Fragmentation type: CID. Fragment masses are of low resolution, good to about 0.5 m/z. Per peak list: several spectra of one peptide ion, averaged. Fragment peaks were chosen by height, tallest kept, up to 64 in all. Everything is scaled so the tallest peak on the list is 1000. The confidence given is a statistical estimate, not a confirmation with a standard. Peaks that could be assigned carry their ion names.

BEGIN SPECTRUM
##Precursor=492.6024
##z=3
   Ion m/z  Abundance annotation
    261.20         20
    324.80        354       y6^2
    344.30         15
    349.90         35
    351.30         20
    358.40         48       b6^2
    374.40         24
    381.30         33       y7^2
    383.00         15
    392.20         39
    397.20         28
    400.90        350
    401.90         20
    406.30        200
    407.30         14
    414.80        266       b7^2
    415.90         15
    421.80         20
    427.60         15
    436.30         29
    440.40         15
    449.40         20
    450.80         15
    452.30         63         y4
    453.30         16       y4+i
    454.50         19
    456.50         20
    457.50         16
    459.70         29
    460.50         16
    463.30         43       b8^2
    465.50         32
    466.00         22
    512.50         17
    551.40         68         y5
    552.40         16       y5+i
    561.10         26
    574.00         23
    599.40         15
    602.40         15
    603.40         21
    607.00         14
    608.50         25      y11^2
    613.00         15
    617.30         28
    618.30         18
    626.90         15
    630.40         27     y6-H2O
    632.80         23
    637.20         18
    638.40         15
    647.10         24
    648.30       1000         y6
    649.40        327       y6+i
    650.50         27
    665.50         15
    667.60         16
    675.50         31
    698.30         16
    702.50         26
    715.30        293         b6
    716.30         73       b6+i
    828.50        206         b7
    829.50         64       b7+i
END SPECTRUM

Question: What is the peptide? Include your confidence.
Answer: M(ox)LKPDNLPVTFGK (secure)

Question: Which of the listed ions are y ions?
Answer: y4, y5, y6, y7 and y11.

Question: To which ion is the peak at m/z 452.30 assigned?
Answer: What appears at m/z 452.30 is y4, namely the last 4 residues (TFGK), charge 1+.

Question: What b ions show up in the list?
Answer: b6, b7 and b8.

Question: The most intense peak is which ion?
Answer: m/z 648.30 is labelled y6, which refers to the last 6 residues (PVTFGK), charge 1+.